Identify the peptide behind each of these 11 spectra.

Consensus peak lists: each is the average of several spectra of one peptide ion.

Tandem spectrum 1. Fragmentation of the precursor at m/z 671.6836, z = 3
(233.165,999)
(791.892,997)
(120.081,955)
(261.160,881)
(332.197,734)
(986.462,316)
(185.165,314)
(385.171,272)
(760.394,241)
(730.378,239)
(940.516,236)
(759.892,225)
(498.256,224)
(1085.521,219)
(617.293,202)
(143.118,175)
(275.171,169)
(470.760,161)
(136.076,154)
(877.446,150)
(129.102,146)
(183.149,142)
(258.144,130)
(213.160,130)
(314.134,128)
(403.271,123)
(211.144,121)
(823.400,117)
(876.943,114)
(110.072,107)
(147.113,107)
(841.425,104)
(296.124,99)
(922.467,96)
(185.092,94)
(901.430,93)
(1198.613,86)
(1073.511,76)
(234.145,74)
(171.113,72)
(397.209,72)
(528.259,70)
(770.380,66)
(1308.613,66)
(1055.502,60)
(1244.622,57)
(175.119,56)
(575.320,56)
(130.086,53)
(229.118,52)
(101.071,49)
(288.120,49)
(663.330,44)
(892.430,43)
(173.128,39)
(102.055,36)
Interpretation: FLAVPSEALVYTM[Oxidation]KGDQK (0.99)
Ion assignments: imm(Q) at 101.071, imm(E) at 102.055, imm(F) at 120.081, y1-H2O at 129.102, y1-NH3 at 130.086, imm(Y) at 136.076, internal AV-CO at 143.118, y1 at 147.113, internal AV at 171.113, internal PS at 185.092, internal LV-CO at 185.165, internal LV at 213.160, a2 at 233.165, y2-NH3 at 258.144, b2 at 261.160, y2 at 275.171, internal SEA at 288.120, internal PSE-H2O at 296.124, internal PSE at 314.134, b3 at 332.197, internal PSEA at 385.171, internal PSEAL at 498.256, y5 at 575.320, y14-CH4SO^2 at 759.892, y14-CH4SO^2 isotope at 760.394, y14^2 at 791.892, y7 at 823.400, y15^2 at 841.425, y16^2 at 876.943, y16^2 isotope at 877.446, y8-CH4SO at 922.467, y8 at 986.462, y9 at 1085.521, y10 at 1198.613

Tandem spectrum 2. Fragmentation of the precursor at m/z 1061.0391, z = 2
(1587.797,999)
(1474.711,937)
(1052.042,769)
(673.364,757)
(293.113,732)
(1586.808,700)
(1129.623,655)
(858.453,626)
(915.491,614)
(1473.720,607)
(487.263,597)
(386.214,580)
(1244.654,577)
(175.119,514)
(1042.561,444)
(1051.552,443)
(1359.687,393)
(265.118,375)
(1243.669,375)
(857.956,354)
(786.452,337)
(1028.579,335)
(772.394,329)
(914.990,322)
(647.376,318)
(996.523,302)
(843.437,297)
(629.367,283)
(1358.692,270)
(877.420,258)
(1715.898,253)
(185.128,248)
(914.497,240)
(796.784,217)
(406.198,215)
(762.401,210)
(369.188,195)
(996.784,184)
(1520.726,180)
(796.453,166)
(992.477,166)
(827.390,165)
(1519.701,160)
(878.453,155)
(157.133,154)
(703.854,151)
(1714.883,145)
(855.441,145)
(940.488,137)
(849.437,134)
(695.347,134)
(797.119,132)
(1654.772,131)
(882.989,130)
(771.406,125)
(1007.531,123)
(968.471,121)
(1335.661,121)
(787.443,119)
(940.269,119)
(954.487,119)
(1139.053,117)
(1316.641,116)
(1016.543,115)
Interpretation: EYLKLDDN[Deamidated]TIEISVTPNR (0.99)
Ion assignments: y1 at 175.119, a2 at 265.118, b2 at 293.113, y3-NH3 at 369.188, y3 at 386.214, b3 at 406.198, y4 at 487.263, b5-H2O at 629.367, b5 at 647.376, y6 at 673.364, b6 at 762.401, y7 at 786.452, y7 isotope at 787.443, y15-H2O^2 at 849.437, y15^2 at 858.453, b7 at 877.420, y16^2 at 914.990, y8 at 915.491, b8 at 992.477, y17^2 at 996.523, y9 at 1028.579, p-H2O^2 at 1052.042, y10 at 1129.623, y11 at 1244.654, y12 at 1359.687, y13 at 1474.711, y14 at 1587.797, y15 at 1715.898

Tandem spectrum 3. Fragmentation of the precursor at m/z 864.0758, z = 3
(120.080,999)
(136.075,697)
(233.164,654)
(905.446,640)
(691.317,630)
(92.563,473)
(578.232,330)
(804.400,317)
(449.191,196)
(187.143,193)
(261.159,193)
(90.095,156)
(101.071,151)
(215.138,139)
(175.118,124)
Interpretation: FIEADFAQVDYTDAVTILENCGR (0.90)
Ion assignments: imm(Q) at 101.071, imm(F) at 120.080, imm(Y) at 136.075, y1 at 175.118, internal TI-CO at 187.143, internal TI at 215.138, a2 at 233.164, b2 at 261.159, y4 at 449.191, y5 at 578.232, y6 at 691.317, y7 at 804.400, y8 at 905.446

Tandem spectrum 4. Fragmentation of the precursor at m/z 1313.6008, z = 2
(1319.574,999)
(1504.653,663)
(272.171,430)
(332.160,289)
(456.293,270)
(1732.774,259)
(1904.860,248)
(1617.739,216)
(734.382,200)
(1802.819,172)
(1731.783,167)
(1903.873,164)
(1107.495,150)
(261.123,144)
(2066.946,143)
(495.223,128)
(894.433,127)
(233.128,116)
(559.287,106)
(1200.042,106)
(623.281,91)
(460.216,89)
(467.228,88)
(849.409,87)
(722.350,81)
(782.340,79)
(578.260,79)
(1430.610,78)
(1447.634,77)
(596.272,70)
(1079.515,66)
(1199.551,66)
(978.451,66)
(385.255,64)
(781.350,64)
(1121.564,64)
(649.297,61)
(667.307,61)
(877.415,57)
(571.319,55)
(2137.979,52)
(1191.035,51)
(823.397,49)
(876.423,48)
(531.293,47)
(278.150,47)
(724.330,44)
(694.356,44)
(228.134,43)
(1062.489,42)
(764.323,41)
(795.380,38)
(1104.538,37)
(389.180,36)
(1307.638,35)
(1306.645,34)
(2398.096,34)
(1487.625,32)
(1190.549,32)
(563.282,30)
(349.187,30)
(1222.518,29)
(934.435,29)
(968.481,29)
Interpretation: GAVPYAYTAN[Deamidated]LGQPDEEDYDAIPR (0.99)
Ion assignments: b3 at 228.134, internal PY-CO at 233.128, internal PY at 261.123, y2 at 272.171, internal PYA at 332.160, y3 at 385.255, y4 at 456.293, internal PYAY at 495.223, a6 at 531.293, b6 at 559.287, y5 at 571.319, internal PYAYT at 596.272, internal PYAYTA at 667.307, a7 at 694.356, b7 at 722.350, y6 at 734.382, b8 at 823.397, y7 at 849.409, b9-H2O at 876.423, b9 at 894.433, y8 at 978.451, b11-H2O at 1104.538, y9 at 1107.495, y21-H2O^2 at 1191.035, y21^2 at 1200.042, y10 at 1222.518, y11 at 1319.574, y12-NH3 at 1430.610, y12 at 1447.634, y13-NH3 at 1487.625, y13 at 1504.653, y14 at 1617.739, y15 at 1732.774, y17 at 1904.860

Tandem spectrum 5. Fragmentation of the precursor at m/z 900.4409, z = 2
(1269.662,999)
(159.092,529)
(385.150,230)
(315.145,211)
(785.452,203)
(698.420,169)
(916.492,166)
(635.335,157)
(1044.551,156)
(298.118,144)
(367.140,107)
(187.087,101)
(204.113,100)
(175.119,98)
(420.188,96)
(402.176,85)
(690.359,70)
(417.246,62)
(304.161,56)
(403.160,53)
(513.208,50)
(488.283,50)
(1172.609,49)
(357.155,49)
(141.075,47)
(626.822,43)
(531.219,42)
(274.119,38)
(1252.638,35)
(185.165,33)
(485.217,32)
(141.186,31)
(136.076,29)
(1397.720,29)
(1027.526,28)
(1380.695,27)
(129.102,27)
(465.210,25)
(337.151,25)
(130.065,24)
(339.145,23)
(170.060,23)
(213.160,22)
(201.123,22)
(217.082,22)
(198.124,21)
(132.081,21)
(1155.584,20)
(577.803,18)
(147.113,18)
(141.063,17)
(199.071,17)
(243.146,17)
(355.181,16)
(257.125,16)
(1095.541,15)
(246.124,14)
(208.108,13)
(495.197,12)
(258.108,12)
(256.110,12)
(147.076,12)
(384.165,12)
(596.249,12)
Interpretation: ESWQPQQMSPLALER (0.99)
Ion assignments: imm(W) at 159.092, y1 at 175.119, b2-H2O at 199.071, b2 at 217.082, internal SW-CO at 246.124, internal SW-H2O at 256.110, internal QQ at 257.125, internal SW at 274.119, y2 at 304.161, internal WQ at 315.145, internal SWQ-H2O at 384.165, b3-H2O at 385.150, internal SWQ at 402.176, b3 at 403.160, y3 at 417.246, internal PQQM at 485.217, y4 at 488.283, b4-H2O at 513.208, b4 at 531.219, y10-H2O^2 at 577.803, y11-NH3^2 at 626.822, y11^2 at 635.335, y12-H2O^2 at 690.359, y6 at 698.420, y7 at 785.452, y8 at 916.492, y9-NH3 at 1027.526, y9 at 1044.551, y10-NH3 at 1155.584, y10 at 1172.609, y11-NH3 at 1252.638, y11 at 1269.662, y12-NH3 at 1380.695, y12 at 1397.720

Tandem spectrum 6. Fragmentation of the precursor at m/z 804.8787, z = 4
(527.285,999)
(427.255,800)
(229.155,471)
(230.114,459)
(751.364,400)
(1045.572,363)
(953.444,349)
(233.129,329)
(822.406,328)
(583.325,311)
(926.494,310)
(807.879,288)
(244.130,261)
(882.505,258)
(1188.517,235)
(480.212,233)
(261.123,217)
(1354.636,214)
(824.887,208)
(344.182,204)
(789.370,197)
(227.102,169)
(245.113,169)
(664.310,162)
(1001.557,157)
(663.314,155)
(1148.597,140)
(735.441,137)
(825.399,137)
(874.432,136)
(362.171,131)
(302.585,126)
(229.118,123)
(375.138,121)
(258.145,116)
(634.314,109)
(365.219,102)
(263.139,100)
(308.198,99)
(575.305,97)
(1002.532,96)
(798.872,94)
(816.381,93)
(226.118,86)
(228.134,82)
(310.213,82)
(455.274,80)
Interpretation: GGEDGTLQGMLELMGLPYTGSGVMASALSMDK (0.90)
Ion assignments: internal ASA at 230.114, y2-H2O at 244.130, y2-NH3 at 245.113, internal PYT at 362.171, y4 at 480.212, y7 at 751.364, y16-H2O^2 at 798.872, y16^2 at 807.879, y8 at 822.406, y9 at 953.444, b12 at 1188.517, y14 at 1354.636

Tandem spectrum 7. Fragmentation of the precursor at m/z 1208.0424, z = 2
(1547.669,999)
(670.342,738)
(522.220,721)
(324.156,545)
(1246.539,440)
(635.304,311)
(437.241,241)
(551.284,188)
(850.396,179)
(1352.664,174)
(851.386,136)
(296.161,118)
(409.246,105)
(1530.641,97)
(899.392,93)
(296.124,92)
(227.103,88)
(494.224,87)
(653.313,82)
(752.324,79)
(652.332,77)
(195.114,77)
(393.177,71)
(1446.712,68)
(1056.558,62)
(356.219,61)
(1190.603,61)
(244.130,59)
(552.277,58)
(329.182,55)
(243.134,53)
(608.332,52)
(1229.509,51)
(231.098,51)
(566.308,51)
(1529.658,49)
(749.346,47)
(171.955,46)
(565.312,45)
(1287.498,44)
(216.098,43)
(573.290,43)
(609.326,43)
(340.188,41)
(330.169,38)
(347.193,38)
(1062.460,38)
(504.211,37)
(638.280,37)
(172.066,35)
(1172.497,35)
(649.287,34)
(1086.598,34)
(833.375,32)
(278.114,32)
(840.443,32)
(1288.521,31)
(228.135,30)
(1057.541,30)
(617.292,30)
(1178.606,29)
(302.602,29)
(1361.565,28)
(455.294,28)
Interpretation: FNVDYTKVSDPSYFNDFDNK (0.90)
Ion assignments: y2-NH3 at 244.130, y5 at 638.280, y6 at 752.324, y7 at 899.392, y8 at 1062.460, y10-NH3 at 1229.509, y10 at 1246.539, y11 at 1361.565, y13-H2O at 1529.658, y13-NH3 at 1530.641, y13 at 1547.669

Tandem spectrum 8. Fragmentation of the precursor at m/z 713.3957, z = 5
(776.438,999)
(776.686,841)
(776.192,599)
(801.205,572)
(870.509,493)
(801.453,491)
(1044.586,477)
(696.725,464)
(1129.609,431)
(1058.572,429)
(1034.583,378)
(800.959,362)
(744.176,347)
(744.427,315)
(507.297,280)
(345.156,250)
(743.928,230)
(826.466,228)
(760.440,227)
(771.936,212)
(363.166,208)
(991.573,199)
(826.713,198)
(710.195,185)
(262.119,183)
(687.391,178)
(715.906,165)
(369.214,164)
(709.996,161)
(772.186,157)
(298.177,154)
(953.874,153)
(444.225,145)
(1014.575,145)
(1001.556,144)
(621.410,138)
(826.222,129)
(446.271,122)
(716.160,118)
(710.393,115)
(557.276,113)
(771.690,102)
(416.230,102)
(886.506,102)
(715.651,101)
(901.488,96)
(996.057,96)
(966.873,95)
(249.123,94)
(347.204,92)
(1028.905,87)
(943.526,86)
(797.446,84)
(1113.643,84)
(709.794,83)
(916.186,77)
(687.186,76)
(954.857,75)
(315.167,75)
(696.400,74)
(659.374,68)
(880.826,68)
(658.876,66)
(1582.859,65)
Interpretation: GGFTVELNGIRAFLPGSLVDVRPVRDTLHLEGK (0.90)
Ion assignments: b3 at 262.119, y3-H2O at 315.167, b4-H2O at 345.156, b4 at 363.166, b5-H2O at 444.225, y13^3 at 507.297, y6 at 696.400, y19^3 at 696.725, p-H2O^5 at 709.794, p-NH3^5 at 709.996, p-NH3^5 isotope at 710.195, p-NH3^5 2nd isotope at 710.393, y13^2 at 760.440, y7 at 797.446, y26^3 at 953.874, y27^3 at 991.573, y18^2 at 996.057, y28^3 at 1034.583, y19^2 at 1044.586

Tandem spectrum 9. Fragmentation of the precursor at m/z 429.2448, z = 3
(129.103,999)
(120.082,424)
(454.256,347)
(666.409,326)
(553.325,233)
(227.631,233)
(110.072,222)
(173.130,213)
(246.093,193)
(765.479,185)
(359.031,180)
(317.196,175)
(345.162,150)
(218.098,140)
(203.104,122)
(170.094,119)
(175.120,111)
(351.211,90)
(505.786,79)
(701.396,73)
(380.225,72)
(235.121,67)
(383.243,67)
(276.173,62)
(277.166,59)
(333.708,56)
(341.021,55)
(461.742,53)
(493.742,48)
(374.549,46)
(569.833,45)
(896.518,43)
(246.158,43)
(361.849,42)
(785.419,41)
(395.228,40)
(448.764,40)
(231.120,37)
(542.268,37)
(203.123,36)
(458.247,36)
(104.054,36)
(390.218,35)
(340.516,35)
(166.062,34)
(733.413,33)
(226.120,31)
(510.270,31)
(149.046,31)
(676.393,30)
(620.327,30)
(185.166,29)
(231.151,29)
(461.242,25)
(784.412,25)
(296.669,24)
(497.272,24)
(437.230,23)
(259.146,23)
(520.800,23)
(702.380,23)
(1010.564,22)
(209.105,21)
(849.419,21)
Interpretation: FKNMVLVHAAR (0.99)
Ion assignments: imm(M) at 104.054, imm(H) at 110.072, imm(F) at 120.082, y1 at 175.120, internal MV-CO at 203.123, internal HA at 209.105, internal NM-CO at 218.098, y4^2 at 227.631, internal MV at 231.120, internal NM at 246.093, y2 at 246.158, b2-NH3 at 259.146, b2 at 276.173, y5^2 at 277.166, y3 at 317.196, y6^2 at 333.708, internal NMV at 345.162, y10^3 at 380.225, y7^2 at 383.243, b3 at 390.218, y4-NH3 at 437.230, y8^2 at 448.764, y4 at 454.256, internal NMVL at 458.247, y9-NH3^2 at 497.272, y9^2 at 505.786, y5 at 553.325, y10^2 at 569.833, b5 at 620.327, y6 at 666.409, b6 at 733.413, y7 at 765.479, y8 at 896.518, y9 at 1010.564

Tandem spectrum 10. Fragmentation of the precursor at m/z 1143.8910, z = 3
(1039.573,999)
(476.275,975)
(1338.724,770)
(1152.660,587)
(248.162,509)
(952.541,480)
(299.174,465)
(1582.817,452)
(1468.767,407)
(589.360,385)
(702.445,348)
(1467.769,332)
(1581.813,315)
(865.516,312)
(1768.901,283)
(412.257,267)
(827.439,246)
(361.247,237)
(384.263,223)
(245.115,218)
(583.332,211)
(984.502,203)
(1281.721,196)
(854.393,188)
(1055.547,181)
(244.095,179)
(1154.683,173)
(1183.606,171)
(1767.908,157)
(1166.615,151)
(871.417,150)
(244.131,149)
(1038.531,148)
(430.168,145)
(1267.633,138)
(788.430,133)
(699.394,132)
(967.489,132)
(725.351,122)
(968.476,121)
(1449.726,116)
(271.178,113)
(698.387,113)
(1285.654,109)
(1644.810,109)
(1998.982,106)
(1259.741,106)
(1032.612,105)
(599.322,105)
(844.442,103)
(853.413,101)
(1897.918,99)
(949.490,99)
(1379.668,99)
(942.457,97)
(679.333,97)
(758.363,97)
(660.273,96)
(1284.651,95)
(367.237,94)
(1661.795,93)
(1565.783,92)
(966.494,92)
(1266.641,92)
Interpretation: GGLALSNEELAQTFTEWN[Deamidated]EGELSSYLIDITK (0.99)
Ion assignments: internal NE at 244.095, y2 at 248.162, a4 at 271.178, b4 at 299.174, y3 at 361.247, a5 at 384.263, b5 at 412.257, y4 at 476.275, y5 at 589.360, y6 at 702.445, b8-NH3 at 725.351, b9-H2O at 853.413, b9-NH3 at 854.393, y7 at 865.516, b9 at 871.417, y8 at 952.541, b10-H2O at 966.494, b10-NH3 at 967.489, b10 at 984.502, y9 at 1039.573, b11 at 1055.547, y10 at 1152.660, b12 at 1183.606, b13-H2O at 1266.641, b13-NH3 at 1267.633, b13 at 1284.651, b13 isotope at 1285.654, y12 at 1338.724, y13 at 1467.769, y13 isotope at 1468.767, y14-NH3 at 1565.783, y16 at 1897.918, y17 at 1998.982

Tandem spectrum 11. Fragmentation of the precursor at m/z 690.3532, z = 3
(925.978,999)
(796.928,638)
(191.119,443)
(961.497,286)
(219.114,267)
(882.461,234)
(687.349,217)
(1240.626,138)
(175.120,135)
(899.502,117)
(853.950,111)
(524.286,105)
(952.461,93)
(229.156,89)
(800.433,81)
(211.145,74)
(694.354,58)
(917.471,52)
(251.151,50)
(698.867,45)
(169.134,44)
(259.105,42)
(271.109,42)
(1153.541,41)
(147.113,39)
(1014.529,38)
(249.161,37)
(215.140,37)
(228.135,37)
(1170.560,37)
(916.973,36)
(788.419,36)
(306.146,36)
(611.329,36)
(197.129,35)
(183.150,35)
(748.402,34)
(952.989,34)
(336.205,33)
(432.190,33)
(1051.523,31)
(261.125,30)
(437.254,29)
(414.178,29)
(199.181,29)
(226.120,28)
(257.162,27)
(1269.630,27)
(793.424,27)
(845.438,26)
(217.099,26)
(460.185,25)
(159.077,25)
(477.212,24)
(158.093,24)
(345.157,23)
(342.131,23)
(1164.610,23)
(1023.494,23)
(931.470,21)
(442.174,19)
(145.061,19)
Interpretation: FASGNPVRPEDVIYSYVR (0.99)
Ion assignments: internal SG at 145.061, y1-NH3 at 158.093, internal AS at 159.077, internal PV-CO at 169.134, y1 at 175.120, a2 at 191.119, internal PV at 197.129, b2 at 219.114, y2-NH3 at 257.162, internal SGN at 259.105, b3 at 306.146, internal PED at 342.131, b4-H2O at 345.157, y3 at 437.254, b5-NH3 at 460.185, b5 at 477.212, y4 at 524.286, y5 at 687.349, internal PVRPED at 694.354, y11^2 at 698.867, y12^2 at 748.402, y13-NH3^2 at 788.419, y13^2 at 796.928, y6 at 800.433, y14-NH3^2 at 845.438, y14^2 at 853.950, y15^2 at 882.461, y7 at 899.502, y16-H2O^2 at 916.973, y16-NH3^2 at 917.471, y16^2 at 925.978, y17-NH3^2 at 952.989, y17^2 at 961.497, y8 at 1014.529, b11-NH3 at 1153.541, b11 at 1170.560, y10 at 1240.626, b12 at 1269.630

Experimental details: Material from Escherichia coli was analysed. Note that fragmentation was by HCD.